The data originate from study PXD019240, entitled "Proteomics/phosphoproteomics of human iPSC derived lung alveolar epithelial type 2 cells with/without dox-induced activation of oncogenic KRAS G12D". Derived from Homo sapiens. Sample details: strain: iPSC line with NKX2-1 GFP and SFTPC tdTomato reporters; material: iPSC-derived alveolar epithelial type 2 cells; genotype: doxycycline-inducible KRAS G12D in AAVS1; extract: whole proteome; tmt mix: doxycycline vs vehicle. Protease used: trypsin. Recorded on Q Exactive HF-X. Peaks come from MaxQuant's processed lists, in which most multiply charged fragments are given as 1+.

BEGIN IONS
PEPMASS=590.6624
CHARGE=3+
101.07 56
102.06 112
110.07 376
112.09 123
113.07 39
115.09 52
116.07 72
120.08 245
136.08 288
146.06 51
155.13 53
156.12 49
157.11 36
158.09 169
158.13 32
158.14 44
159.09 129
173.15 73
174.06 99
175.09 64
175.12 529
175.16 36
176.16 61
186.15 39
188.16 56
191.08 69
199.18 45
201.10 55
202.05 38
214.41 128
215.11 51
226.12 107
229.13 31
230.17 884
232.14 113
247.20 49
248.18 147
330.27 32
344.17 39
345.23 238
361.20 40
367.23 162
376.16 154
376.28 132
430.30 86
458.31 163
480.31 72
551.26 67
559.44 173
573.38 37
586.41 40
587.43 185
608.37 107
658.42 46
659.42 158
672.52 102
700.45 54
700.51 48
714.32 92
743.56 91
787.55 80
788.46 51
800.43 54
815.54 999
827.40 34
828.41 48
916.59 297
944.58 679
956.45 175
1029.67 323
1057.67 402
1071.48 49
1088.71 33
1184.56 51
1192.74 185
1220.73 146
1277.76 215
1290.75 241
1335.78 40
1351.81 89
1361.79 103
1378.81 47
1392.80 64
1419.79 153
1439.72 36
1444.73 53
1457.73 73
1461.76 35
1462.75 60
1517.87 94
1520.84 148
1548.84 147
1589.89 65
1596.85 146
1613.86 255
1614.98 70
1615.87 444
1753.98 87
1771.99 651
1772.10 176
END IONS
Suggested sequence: [+229.1629]-DLK[+229.1629]THPEVC[+57.0215]GR
Confidence in the match: probable, 85%
Also possible: other (outside chance, 15%)
PTMs: a TMT 6/10/11-plex tag on the N-terminus, a TMT 6/10/11-plex tag on K3 and carbamidomethylation on C9; Elemental formula: C70[13C]8H130N20[15N]2O22S; Calculated mass: 1768.9660 Da; Precursor mass error: -0.3 ppm; Share of listed intensity explained: 29%; Backbone bonds with an ion: 5 of 10; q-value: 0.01; Taxon: Homo sapiens; Neutral mass: 1768.965 Da
Assignments: 102.06 is immonium E | 110.07 is immonium H | 112.09 is immonium R-NH3 | 157.11 is y1-H2O | 158.09 is y1-NH3 | 175.12 is y1 | 215.11 is y2-NH3 | 230.17 is whole tag | 232.14 is y2 | 787.55 is a3 | 815.54 is b3 | 916.59 is b4 | 1361.79 is b8-NH3 | 1378.81 is b8 | 1520.84 is b9-H2O